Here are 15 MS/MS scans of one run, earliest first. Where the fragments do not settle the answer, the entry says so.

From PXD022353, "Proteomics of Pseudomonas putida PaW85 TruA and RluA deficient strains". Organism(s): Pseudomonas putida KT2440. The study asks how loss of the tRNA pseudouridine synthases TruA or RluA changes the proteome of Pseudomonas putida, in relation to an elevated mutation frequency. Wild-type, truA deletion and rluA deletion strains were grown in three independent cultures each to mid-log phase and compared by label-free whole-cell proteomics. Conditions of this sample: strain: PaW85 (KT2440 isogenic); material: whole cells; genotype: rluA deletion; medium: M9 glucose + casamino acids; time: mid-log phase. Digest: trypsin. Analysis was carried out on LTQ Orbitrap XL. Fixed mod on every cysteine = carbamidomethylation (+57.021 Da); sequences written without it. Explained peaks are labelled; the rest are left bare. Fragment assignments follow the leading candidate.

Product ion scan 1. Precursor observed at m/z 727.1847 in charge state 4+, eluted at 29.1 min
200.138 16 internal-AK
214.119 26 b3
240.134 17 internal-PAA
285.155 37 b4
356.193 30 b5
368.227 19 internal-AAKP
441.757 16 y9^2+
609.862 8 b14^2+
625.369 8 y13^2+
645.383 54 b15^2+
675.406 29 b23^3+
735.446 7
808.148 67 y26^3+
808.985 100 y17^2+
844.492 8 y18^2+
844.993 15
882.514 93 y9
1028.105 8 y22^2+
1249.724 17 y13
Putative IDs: {"AAAAAKPAAKPAAKAPAAKPAAKPAATKAPAR": "good"}
Molecular formula: C130H225N41O34 | Residues whose order the peaks leave open: P7-K10, P11-K14, P16-K19, P20-K23, P24-R32

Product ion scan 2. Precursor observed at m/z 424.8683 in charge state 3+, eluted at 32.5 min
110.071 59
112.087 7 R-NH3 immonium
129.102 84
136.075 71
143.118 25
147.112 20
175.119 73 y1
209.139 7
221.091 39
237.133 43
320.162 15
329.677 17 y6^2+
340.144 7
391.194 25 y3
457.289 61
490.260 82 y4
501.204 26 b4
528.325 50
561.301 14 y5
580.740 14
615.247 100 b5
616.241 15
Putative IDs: {"RNDDNPAVTDR": "firm"}
Molecular formula: C49H81N19O21 | Residues whose order the peaks leave open: R1-D4, T9-D10

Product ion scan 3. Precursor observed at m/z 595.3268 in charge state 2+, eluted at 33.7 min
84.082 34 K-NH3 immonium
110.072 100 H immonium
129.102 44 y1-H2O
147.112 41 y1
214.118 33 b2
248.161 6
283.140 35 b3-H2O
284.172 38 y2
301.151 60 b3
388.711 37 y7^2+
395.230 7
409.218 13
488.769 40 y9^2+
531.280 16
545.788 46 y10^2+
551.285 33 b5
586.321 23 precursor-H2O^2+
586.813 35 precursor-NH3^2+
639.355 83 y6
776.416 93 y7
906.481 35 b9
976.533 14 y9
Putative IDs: {"VNSLHGQGLHK": "firm"}
Molecular formula: C51H84N18O15 | Residues whose order the peaks leave open: G6-L9

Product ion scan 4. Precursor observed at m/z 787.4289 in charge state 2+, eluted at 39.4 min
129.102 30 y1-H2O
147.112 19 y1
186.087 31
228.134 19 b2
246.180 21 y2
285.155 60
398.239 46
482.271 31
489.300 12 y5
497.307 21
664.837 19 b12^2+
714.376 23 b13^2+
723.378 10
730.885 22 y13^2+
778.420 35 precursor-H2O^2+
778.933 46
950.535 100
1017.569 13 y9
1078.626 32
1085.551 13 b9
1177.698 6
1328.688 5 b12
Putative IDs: {"INETVKERDGSVVK": "good"}
Molecular formula: C66H116N20O24 | Residues whose order the peaks leave open: E3-V5, K6-D9, G10-V12
Apparently also in the isolation window: GQVLVKPGSVKPHTK, 2+, precursor 787.97. Ions: b2 = 186.09 | b3 = 285.16 | b4 = 398.24 | y4 = 482.27 | b5 = 497.31 | y9 = 950.54 | y10 = 1078.63 | y11 = 1177.70

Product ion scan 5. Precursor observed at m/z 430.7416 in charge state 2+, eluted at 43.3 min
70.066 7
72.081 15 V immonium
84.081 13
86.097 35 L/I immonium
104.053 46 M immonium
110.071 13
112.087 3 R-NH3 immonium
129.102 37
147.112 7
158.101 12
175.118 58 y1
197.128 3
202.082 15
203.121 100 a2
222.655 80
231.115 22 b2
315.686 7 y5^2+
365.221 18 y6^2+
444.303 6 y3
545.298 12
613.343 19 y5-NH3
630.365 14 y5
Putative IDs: {"MVADIRR": "fair"}

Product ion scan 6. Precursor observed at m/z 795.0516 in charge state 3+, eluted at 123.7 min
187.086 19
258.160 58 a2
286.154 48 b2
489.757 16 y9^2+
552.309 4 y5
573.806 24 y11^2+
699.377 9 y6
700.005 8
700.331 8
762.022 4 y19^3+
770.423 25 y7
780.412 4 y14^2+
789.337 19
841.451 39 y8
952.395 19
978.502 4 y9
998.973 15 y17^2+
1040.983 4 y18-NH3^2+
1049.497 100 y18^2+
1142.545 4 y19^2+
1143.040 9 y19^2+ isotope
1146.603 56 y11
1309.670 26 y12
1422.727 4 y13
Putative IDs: {"VWTNCYHLYPAHAAFGGYKK": "firm"}
Molecular formula: C113H155N29O27S | Residues whose order the peaks leave open: N4-Y6, P10-A11, G16-K20

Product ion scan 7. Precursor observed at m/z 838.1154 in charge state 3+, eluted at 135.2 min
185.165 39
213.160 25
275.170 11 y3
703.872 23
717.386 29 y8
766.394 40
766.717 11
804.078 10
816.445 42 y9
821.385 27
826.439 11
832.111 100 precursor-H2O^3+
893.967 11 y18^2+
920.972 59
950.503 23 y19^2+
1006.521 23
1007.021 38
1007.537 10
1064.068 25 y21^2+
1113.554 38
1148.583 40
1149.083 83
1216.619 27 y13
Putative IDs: {"EQKNLLSNLQKGDEVVTNGGIAGK": "good"}
Molecular formula: C106H182N32O38 | Residues whose order the peaks leave open: E1-K3, N4-L5, S7-K11, G12-V15, T17-I21, A22-K24

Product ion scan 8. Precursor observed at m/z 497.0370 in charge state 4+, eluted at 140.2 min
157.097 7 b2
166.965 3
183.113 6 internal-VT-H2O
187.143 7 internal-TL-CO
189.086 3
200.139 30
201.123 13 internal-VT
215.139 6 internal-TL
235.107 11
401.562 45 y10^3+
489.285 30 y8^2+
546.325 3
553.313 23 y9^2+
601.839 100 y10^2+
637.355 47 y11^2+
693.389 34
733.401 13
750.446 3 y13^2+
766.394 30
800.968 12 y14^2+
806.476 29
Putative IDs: {"GVEVTLLAPQAELHVRPR": "good"}
Molecular formula: C88H149N27O25 | Residues whose order the peaks leave open: G1-V2, E3-V4, A11-R18

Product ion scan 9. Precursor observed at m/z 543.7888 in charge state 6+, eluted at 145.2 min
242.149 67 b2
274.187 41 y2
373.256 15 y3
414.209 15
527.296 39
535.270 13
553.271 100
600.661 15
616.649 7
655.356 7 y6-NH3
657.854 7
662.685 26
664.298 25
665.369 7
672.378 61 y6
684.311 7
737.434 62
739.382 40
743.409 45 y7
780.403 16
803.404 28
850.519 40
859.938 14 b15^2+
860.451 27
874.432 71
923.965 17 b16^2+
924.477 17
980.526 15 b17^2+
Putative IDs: {"LQVIVDHALKGEHYDQLIAADNAAGNQVVR": "fair", "IQVIVDHALKGEHYDQLIAADNAAGNQVVR": "speculative"}
Mass alone cannot separate the I and L versions.
Apparently also in the isolation window: YLHIPLIVQPDGHK, 3+, precursor 543.97. Ions: b3 = 414.21 | b4 = 527.30 | y5 = 553.27 | b6 = 737.43 | y7 = 780.40 | b7 = 850.52

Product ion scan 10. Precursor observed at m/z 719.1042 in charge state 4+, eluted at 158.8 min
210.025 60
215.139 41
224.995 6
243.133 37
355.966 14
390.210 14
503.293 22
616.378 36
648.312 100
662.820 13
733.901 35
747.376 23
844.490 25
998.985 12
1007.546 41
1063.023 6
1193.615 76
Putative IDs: no peptide assigned

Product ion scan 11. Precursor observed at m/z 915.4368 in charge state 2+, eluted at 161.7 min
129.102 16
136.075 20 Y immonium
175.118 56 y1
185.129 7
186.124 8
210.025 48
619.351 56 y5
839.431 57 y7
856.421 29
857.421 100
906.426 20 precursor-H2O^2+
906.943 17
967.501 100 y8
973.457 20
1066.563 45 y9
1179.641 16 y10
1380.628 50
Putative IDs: {"AYDDADLVQGYPAYIR": "good"}
Molecular formula: C83H120N20O27 | Residues whose order the peaks leave open: A1-D6, G10-Y11, P12-I15

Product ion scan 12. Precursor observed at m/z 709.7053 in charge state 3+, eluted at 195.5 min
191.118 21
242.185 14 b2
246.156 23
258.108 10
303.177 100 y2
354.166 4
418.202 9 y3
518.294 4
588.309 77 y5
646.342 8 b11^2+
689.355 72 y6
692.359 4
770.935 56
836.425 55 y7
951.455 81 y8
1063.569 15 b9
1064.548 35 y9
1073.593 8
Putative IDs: {"IKKPMNFGFLDFTGLDQR": "good"}
Molecular formula: C98H151N25O26S | Residues whose order the peaks leave open: I1-K2, K3-F9, G14-L15, Q17-R18

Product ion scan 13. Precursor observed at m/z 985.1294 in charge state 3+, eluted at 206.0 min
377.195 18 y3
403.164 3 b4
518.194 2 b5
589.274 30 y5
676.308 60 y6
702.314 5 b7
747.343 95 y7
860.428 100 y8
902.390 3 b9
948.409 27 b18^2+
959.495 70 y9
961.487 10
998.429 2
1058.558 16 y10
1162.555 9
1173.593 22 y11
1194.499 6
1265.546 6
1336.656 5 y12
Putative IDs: {"VGMDDLAAEMKGGDLNYDVVIASPDAMR": "good"}
Molecular formula: C124H201N33O44S3 | Residues whose order the peaks leave open: V1-D4, L6-A7, A8-E9, M10-N16, P24-D25, A26-R28

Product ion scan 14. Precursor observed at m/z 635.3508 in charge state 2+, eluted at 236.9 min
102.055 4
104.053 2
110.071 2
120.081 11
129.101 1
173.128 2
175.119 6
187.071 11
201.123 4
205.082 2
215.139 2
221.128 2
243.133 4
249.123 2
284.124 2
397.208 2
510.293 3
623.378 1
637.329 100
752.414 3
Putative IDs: not identified

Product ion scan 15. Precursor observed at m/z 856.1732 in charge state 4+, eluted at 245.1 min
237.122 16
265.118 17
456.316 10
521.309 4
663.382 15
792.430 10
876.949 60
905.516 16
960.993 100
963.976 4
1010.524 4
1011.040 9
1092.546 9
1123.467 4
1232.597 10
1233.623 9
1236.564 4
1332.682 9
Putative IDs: no peptide assigned